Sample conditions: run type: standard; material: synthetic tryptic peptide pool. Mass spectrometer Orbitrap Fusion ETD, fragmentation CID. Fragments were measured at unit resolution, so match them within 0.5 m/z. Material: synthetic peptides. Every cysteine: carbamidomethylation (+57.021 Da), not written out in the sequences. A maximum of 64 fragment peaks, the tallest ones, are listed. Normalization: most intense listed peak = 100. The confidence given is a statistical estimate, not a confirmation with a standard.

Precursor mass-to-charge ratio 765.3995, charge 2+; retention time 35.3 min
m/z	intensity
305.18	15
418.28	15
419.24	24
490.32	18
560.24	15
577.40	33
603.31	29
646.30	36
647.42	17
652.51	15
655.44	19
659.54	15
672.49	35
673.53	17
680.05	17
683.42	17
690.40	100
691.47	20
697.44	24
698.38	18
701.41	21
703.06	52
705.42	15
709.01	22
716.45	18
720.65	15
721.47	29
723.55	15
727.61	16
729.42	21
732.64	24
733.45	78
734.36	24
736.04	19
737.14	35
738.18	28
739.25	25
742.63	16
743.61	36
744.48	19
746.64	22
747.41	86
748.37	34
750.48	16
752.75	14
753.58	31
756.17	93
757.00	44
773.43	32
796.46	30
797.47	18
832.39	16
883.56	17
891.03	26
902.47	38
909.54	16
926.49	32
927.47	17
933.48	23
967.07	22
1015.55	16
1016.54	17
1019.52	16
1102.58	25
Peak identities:
603.31	y(6)
716.45	y(7) +L
773.43	y(8) +G
902.47	y(9) +E
1015.55	y(10) +L
1102.58	y(11) +S
909.54	b(10)-H2O
729.42	a(8)
756.17	parent-H2O²⁺
Best candidate: TPASASLEGLAQTAGR (90%)
Formula: C63H108N20O24
Calculated monoisotopic mass: 1528.7845 Da
Bond coverage: 6 of 15
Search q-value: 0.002
Specificity: one end was not made by the enzyme